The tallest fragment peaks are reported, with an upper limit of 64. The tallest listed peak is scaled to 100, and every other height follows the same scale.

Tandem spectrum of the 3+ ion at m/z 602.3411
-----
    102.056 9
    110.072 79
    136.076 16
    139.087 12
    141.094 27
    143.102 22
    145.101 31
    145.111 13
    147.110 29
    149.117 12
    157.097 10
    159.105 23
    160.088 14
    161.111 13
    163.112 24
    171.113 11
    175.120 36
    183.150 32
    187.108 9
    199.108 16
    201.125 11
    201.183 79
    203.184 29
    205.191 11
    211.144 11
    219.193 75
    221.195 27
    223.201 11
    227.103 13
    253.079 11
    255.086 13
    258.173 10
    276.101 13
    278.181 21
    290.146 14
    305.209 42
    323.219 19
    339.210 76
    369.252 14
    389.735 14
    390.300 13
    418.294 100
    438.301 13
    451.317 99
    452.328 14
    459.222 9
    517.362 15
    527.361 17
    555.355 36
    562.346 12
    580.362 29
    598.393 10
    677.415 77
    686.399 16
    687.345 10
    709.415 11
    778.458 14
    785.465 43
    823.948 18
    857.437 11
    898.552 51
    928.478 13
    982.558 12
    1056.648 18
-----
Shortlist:
  VSGTNVEVAAVTPEK(+304.21) (prob. 99%)
Modified residues: an iTRAQ 8-plex tag on K15
Monoisotopic mass: 1803.9885 Da
Mass error: +7.2 ppm
Explained intensity: 23%
Bond coverage: 8 of 14
From protein: Proteasome subunit alpha type (C7M84_009489, A0A3R7PNG1)
Location: 210-224
Taxon: Penaeus vannamei
Order taken from the database: V1-S2, G3-N5, V6-A9
Peak annotations:
y1 451.317
y3 677.415
y3^2 339.210
y2 580.362
y4 778.458
y4^2 389.735
b10 928.478
y2-18 562.346
b9 857.437
E immonium 102.056
b5 459.222
b2 187.108

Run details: The sample analysed here came from Penaeus vannamei. The sample: material: hepatopancreas; treatment: white spot syndrome virus infection; time: 12 h post infection. Digestion: trypsin. Acquisition instrument: Q Exactive HF.